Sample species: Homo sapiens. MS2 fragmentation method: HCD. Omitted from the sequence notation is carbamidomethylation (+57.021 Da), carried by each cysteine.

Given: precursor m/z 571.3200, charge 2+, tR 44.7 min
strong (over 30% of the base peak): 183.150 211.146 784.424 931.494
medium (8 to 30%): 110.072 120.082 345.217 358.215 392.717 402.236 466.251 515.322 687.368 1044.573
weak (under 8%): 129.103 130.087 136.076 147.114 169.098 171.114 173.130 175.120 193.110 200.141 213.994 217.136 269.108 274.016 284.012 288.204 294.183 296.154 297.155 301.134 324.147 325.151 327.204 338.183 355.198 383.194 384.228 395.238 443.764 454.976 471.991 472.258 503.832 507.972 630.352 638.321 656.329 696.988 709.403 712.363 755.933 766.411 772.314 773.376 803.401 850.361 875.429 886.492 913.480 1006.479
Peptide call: PLFPGDLGPTK (99%)
Theoretical neutral mass: 1140.6179 Da | Precursor mass error: +6.6 ppm | Protein: Ras and Rab interactor 1 (RIN1, Q13671) | Measured neutral mass: 1140.625 Da | Residues the ladder does not order: P9-T10
Peaks accounted for: 147.114 (y1), 345.217 (y3), 402.236 (y4), 515.322 (y5), 630.352 (y6), 687.368 (y7), 784.424 (y8), 392.717 (y8^2), 931.494 (y9), 466.251 (y9^2), 1044.573 (y10), 211.146 (b2), 358.215 (b3), 129.103 (y1-H2O), 130.087 (y1-NH3), 327.204 (y3-H2O), 384.228 (y4-H2O), 766.411 (y8-H2O), 913.480 (y9-H2O), 183.150 (a2), 171.114 (int(LG)), 383.194 (int(PGDL)), 120.082 (F immonium)